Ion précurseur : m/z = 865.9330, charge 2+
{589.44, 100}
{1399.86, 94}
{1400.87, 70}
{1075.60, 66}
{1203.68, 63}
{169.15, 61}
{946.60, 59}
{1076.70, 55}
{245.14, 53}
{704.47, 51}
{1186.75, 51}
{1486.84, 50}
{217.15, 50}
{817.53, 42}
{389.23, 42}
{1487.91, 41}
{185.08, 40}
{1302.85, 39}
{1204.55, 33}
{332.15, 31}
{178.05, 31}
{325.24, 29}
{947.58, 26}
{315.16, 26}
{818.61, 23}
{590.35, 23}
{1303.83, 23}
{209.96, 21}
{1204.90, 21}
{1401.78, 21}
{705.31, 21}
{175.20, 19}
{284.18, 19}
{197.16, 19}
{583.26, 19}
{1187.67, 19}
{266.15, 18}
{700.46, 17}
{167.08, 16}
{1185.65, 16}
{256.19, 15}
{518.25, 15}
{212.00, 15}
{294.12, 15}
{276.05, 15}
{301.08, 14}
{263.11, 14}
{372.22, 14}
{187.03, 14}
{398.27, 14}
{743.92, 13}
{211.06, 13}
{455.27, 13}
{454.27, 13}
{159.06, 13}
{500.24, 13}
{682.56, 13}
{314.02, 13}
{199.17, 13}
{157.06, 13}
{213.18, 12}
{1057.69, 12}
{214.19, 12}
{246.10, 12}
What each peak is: 175.20 [y1] | 389.23 [y3] | 518.25 [y4] | 589.44 [y5] | 704.47 [y6] | 817.53 [y7] | 946.60 [y8] | 1075.60 [y9] | 1203.68 [y10] | 1302.85 [y11] | 1399.86 [y12] | 700.46 [y12(2+)] | 1486.84 [y13] | 743.92 [y13(2+)] | 245.14 [b2] | 332.15 [b3] | 372.22 [y3-NH3] | 1057.69 [y9-H2O] | 217.15 [a2] | 1185.65 [y10-H2O or a11] | 590.35 [y5+i] | 705.31 [y6+i] | 818.61 [y7+i] | 947.58 [y8+i] | 1076.70 [y9+i] | 1204.55 [y10+i] | 1303.83 [y11+i] | 1400.87 [y12+i] | 1487.91 [y13+i]
Plausible peptides:
1) FPSPVQEEIDAELTR, probability 99%
Elemental formula: C76H119N19O27
Precursor mass error: -0.5 ppm
Precursor neutral mass: 1729.851 Da

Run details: Peptides were generated by digestion with trypsin. Fragmented using HCD. MS2 resolution: low (0.5 m/z tolerance).